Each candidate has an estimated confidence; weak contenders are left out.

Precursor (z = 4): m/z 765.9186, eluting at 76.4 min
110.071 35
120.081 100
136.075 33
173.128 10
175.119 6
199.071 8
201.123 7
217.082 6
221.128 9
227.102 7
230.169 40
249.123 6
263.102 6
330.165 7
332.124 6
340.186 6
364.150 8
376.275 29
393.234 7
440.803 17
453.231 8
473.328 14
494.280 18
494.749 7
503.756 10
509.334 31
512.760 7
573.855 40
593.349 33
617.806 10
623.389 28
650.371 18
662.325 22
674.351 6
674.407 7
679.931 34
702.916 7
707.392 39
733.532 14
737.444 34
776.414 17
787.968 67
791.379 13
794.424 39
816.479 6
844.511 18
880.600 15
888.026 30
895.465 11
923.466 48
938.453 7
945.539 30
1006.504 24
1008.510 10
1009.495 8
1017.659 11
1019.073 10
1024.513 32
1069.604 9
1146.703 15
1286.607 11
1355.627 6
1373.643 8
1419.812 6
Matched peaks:
- 110.071: imm H
- 120.081: imm F
- 136.075: imm Y
- 173.128: internal TV-CO
- 199.071: internal SE-H2O
- 201.123: internal TV
- 217.082: internal SE
- 221.128: internal TF-CO
- 230.169: tag ion
- 249.123: internal TF
- 263.102: internal FD
- 330.165: internal LTD
- 364.150: internal TFD
- 376.275: y1
- 393.234: b1
- 440.803: y3^2
- 494.280: b2
- 509.334: y4^2
- 573.855: y5^2
- 593.349: b3
- 623.389: y6^2
- 650.371: b4
- 679.931: y7^2
- 707.392: b5
- 733.532: y2
- 737.444: y8^2
- 776.414: b6-H2O
- 787.968: y9^2
- 794.424: b6
- 844.511: y10^2
- 880.600: y3
- 888.026: y11^2
- 895.465: a7
- 923.466: b7
- 945.539: y12^2
- 1006.504: b8-H2O
- 1017.659: y4
- 1019.073: y13^2
- 1024.513: b8
- 1069.604: y14^2
- 1146.703: y5
- 1286.607: b10
- 1355.627: b11-H2O
- 1373.643: b11
Best hit: [+229.1629]-YTVGGSETFDSLTDLVEHFK[+229.1629]K[+229.1629]
Confidence in the match: 0.99
Modified residues: a TMT 6/10/11-plex tag on the N-terminus, a TMT 6/10/11-plex tag on K20 and a TMT 6/10/11-plex tag on K21
Chemical formula: C131[13C]12H221N28[15N]3O42
Monoisotopic mass: 3059.6424 Da
Precursor mass error: +0.9 ppm
Bonds covered: 20 of 20
Protein match: Tyrosine-protein phosphatase non-receptor type 6 (Ptpn6, P29351)
Stretches of unproven order: none

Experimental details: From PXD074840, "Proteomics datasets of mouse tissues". The sample was obtained from Mus musculus. Tissue-resolved proteome and N-glycoproteome atlas of adult male and female C57BL/6N mice across many tissues. Each tissue was analysed as a TMT 11-plex set of five males and five females plus a pooled reference. The sample: strain: C57BL/6N; sex: male and female mixed in TMT set. Protease used: trypsin. The measurements used Orbitrap Exploris 240 as the mass spectrometer and HCD for fragmentation.